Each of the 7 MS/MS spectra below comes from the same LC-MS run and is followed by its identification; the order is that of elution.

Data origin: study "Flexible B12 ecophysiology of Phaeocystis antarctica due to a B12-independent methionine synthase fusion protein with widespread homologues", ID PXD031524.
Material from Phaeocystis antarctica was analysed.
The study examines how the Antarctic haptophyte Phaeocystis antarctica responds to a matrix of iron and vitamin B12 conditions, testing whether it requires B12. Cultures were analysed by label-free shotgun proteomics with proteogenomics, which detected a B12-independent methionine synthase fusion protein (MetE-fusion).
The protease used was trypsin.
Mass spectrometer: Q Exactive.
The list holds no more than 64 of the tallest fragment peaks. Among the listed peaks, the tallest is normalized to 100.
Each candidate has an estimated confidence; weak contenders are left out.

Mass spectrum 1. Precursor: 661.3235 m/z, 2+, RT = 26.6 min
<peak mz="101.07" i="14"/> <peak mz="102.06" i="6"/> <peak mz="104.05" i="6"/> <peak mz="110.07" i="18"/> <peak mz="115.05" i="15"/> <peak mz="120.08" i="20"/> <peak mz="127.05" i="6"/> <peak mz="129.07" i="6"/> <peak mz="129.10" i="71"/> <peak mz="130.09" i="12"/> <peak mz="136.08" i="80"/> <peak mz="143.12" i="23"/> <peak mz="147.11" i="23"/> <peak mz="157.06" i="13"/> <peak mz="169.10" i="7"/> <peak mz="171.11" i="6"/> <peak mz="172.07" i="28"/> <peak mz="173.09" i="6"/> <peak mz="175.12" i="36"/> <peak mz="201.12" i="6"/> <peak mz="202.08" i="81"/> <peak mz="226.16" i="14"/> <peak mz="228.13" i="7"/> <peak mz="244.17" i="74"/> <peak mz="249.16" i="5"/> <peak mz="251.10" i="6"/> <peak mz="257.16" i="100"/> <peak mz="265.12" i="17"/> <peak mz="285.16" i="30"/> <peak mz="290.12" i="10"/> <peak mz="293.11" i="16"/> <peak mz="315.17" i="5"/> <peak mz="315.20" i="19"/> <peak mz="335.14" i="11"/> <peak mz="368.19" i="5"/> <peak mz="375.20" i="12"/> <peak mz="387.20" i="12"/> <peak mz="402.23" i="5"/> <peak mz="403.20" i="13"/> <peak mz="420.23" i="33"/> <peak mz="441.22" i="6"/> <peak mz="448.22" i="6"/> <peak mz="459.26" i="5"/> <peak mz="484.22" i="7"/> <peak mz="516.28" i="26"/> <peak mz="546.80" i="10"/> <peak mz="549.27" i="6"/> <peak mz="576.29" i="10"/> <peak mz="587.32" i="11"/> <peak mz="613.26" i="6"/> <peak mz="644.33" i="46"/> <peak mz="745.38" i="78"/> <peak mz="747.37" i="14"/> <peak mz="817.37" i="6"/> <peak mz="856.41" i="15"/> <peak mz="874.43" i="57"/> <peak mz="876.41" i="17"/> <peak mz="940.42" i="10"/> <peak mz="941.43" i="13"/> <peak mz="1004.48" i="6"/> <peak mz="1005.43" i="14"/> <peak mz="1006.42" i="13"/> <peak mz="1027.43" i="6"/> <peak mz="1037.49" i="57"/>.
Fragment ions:
147.11 y1
244.17 y2
315.20 y3
402.23 y4
459.26 y5
516.28 y6
587.32 y7
644.33 y8
745.38 y9
874.43 y10
1037.49 y11
115.05 b2
172.07 b3
285.16 b4
448.22 b5
129.10 y1-H2O
130.09 y1-NH3
226.16 y2-H2O
856.41 y10-H2O
257.16 a4
420.23 a5
101.07 int GA-CO
129.07 int GA
143.12 int GL-CO
169.10 int AP
171.11 int GL
202.08 int GGS
228.13 int GGL
265.12 int YE-CO
293.11 int YE
102.06 imm(E)
136.08 imm(Y)
Sequences that fit:
1) GGGLYETGAGGSAPK, 99%

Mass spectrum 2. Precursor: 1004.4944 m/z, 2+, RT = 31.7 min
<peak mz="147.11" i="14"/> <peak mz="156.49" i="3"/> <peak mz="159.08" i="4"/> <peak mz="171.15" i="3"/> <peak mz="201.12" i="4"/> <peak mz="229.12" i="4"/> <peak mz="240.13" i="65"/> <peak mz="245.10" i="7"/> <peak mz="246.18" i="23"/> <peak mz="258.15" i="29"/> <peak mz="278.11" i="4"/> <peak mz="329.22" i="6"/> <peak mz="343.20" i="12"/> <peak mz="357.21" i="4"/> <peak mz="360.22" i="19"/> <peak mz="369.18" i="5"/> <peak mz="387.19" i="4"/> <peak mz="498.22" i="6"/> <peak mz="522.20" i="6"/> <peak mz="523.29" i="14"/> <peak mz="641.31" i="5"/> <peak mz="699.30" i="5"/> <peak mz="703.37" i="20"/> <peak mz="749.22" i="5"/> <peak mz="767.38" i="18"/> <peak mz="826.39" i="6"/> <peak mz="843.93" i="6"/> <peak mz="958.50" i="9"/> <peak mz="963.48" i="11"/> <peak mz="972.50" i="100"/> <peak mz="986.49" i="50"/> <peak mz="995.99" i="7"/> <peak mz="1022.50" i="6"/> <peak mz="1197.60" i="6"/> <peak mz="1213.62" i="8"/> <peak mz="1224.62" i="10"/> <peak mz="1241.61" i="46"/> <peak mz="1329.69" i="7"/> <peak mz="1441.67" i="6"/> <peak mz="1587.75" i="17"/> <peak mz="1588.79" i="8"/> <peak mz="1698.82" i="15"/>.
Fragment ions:
147.11 y1
246.18 y2
360.22 y3
523.29 y4
767.38 y6
1022.50 y9
826.39 y14++
159.08 b2
258.15 b3
357.21 b4
986.49 b9
1241.61 b12
343.20 y3-NH3
703.37 y6-CH4SO
1329.69 y12-CH4SO
240.13 b3-H2O
1698.82 b16-CH4SO
329.22 a4
958.50 a9
1213.62 a12
972.50 p-CH4SO++
995.99 p-NH3++
201.12 int TV
229.12 int VE
245.10 int PM(ox)
278.11 int YN
522.20 int PM(ox)YN
Sequences that fit:
1) GTVVEETNRPGTPM(ox)YNVK, 99%

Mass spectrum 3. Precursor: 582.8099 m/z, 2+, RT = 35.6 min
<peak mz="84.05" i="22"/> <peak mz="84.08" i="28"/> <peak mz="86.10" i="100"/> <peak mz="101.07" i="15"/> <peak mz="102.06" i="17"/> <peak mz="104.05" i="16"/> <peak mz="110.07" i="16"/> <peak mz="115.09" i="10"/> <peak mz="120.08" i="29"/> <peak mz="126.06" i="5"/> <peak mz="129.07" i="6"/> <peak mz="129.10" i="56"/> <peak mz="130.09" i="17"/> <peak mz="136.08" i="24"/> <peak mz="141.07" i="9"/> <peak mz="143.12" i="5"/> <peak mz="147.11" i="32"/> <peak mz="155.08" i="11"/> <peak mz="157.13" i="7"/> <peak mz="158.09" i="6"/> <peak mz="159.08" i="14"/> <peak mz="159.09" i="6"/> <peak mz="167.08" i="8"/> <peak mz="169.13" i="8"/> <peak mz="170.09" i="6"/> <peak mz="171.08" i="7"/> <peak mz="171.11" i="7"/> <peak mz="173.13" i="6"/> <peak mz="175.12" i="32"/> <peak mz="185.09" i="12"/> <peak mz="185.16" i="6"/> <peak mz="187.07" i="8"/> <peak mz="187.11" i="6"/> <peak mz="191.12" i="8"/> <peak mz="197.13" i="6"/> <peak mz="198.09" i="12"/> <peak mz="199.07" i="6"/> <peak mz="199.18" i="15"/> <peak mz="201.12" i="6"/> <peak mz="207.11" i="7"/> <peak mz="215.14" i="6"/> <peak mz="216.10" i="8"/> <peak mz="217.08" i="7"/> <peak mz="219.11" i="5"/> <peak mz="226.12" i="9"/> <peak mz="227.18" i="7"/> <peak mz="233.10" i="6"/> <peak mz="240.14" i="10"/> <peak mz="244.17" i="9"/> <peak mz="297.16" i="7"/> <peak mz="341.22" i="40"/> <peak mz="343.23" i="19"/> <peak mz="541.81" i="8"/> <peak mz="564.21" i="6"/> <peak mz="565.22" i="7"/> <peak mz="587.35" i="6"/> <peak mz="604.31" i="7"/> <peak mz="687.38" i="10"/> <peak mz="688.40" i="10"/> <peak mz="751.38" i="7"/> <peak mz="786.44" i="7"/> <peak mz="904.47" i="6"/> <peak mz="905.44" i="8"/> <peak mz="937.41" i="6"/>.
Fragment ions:
147.11 y1
343.23 y3
604.31 y5
751.38 y6
216.10 b2
129.10 y1-H2O
130.09 y1-NH3
687.38 y6-CH4SO
198.09 b2-H2O
199.07 b2-NH3
297.16 b3-H2O
101.07 a1
84.05 imm(Q-NH3)
84.08 imm(K-NH3)
104.05 imm(M)
120.08 imm(F)
Sequences that fit:
1) QSVVFNM(ox)PVK, 99%

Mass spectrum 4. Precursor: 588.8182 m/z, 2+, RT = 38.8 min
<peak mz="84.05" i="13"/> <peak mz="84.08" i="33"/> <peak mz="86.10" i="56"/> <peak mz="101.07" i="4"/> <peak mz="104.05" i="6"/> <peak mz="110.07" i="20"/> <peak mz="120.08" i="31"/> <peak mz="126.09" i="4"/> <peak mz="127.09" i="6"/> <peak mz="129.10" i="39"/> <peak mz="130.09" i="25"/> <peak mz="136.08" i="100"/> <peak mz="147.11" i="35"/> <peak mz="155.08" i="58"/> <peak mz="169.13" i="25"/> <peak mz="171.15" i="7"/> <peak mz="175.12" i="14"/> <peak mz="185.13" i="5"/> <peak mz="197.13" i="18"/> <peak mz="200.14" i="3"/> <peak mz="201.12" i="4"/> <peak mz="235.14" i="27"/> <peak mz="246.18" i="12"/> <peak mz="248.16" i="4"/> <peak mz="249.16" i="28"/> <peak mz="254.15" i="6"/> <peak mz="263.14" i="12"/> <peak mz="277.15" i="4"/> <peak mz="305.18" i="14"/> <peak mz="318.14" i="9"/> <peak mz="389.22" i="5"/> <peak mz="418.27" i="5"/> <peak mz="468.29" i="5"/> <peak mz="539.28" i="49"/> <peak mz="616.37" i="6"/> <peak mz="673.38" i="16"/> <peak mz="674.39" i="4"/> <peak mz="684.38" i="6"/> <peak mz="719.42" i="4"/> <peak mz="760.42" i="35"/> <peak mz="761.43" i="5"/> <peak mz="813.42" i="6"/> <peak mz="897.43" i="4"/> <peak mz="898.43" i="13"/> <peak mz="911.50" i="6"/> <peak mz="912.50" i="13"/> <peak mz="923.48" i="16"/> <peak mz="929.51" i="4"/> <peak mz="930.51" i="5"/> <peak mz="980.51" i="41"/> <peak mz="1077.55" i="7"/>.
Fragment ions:
147.11 y1
248.16 y2
305.18 y3
418.27 y4
616.37 y6
673.38 y7
760.42 y8
923.48 y9
980.51 y10
1077.55 y11
539.28 y11++
197.13 b2
254.15 b3
129.10 y1-H2O
130.09 y1-NH3
169.13 a2
127.09 int PG-CO
155.08 int PG
318.14 int PGY
84.08 imm(K-NH3)
86.10 imm(L/I)
136.08 imm(Y)
Sequences that fit:
1) VPGYSGPTLGTK, 99%

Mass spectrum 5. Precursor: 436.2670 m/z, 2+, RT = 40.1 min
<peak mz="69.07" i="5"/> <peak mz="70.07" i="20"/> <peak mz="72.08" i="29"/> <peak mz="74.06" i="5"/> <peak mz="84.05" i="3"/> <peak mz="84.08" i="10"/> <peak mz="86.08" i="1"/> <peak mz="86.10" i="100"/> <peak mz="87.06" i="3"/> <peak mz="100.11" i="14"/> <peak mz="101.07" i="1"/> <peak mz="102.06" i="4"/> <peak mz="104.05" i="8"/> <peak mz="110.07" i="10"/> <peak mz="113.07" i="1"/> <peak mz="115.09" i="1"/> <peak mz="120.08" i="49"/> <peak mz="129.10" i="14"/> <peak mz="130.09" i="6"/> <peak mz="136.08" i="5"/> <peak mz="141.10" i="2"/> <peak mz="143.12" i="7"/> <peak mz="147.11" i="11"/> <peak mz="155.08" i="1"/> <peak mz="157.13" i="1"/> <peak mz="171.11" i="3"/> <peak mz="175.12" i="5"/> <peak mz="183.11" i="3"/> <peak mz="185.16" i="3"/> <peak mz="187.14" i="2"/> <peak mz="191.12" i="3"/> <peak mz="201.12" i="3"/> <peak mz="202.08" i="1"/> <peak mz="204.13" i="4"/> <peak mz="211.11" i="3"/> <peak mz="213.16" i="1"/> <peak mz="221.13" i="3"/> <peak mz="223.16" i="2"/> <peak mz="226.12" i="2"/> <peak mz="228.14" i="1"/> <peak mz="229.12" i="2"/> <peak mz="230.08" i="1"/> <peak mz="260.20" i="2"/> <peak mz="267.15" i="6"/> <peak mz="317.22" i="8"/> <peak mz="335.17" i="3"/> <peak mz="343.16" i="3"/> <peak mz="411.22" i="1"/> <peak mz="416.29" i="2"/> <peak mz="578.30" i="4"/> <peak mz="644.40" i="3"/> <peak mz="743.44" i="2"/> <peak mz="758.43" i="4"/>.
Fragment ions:
147.11 y1
260.20 y2
317.22 y3
416.29 y4
644.40 y6
758.43 y7
228.14 b2
343.16 b3
129.10 y1-H2O
130.09 y1-NH3
211.11 b2-NH3
143.12 int GI-CO
171.11 int GI
185.16 int LV-CO
201.12 int DL-CO
202.08 int ND-CO
213.16 int LV
229.12 int DL
230.08 int ND
72.08 imm(V)
84.08 imm(K-NH3)
86.10 imm(L/I)
87.06 imm(N)
Sequences that fit:
1) INDLVGIK, 99%

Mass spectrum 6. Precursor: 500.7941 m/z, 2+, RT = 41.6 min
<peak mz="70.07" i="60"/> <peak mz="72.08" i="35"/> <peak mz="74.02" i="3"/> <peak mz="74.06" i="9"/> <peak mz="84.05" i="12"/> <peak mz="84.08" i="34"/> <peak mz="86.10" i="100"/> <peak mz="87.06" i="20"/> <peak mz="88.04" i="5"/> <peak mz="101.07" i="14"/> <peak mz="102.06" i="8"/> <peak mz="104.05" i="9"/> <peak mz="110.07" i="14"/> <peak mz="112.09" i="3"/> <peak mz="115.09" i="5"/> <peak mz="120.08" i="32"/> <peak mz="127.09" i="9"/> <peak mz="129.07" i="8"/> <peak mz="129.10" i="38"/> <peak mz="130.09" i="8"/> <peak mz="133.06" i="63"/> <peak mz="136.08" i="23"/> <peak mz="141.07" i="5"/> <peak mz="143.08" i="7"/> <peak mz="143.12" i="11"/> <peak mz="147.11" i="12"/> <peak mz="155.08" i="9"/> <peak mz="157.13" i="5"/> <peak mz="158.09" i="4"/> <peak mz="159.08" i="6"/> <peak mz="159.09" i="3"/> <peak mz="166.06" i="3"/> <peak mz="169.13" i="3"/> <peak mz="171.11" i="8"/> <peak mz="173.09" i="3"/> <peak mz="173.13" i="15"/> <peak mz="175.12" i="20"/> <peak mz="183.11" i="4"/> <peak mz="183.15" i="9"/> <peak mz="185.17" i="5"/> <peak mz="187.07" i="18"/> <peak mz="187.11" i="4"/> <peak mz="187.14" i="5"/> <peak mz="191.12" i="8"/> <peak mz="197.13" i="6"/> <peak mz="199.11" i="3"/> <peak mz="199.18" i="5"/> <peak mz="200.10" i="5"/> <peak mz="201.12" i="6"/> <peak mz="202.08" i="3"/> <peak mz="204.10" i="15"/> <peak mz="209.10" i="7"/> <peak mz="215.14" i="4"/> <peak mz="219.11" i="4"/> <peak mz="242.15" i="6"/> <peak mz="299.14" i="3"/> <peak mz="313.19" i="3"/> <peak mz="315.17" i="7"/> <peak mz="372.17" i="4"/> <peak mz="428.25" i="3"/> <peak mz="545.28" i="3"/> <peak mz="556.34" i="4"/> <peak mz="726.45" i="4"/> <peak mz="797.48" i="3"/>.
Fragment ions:
133.06 y1
204.10 y2
556.34 b5
726.45 b7
797.48 b8
187.07 y2-NH3
200.10 int GAA
242.15 int LGA
313.19 int LGAA
315.17 int ISN
428.25 int ISNL
84.08 imm(K-NH3)
86.10 imm(L/I)
87.06 imm(N)
Sequences that fit:
1) KISNLLGAAN, 90%

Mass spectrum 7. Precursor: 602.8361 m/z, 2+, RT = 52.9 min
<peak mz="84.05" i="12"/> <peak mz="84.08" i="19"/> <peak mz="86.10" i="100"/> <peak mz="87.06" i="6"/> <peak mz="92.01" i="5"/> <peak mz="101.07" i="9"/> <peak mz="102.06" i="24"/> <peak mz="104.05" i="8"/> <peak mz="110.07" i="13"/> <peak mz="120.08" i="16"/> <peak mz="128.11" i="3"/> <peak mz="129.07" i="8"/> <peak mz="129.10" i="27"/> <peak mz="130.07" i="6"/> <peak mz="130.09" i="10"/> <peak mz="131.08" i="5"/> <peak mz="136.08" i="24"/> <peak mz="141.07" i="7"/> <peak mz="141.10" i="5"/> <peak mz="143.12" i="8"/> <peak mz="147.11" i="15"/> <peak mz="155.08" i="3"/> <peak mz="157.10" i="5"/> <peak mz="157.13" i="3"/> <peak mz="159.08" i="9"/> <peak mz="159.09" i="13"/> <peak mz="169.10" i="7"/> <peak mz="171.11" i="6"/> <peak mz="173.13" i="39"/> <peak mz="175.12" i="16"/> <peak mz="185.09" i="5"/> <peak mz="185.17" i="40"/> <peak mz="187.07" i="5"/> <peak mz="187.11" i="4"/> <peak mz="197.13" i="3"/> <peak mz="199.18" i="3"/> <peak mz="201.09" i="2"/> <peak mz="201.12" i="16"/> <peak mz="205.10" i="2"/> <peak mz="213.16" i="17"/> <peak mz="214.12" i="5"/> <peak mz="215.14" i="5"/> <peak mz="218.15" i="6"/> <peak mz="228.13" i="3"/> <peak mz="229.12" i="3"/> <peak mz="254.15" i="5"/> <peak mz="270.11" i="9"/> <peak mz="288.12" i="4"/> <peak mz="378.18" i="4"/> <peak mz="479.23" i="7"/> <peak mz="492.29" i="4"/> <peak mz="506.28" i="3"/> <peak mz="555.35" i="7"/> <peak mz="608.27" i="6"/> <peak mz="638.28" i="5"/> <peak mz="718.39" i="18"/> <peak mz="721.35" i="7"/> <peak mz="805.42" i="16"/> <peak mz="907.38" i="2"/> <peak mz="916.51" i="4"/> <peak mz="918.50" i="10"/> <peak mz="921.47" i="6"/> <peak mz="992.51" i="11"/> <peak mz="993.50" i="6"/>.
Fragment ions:
147.11 y1
218.15 y2
378.18 y3
479.23 y4
608.27 y5
921.47 y8
992.51 y9
213.16 b2
129.10 y1-H2O
130.09 y1-NH3
201.12 y2-NH3
185.17 a2
84.05 imm(E-H2O)
84.08 imm(K-NH3)
86.10 imm(L/I)
102.06 imm(E)
Sequences that fit:
1) VIASLLETC(cam)AK, 99%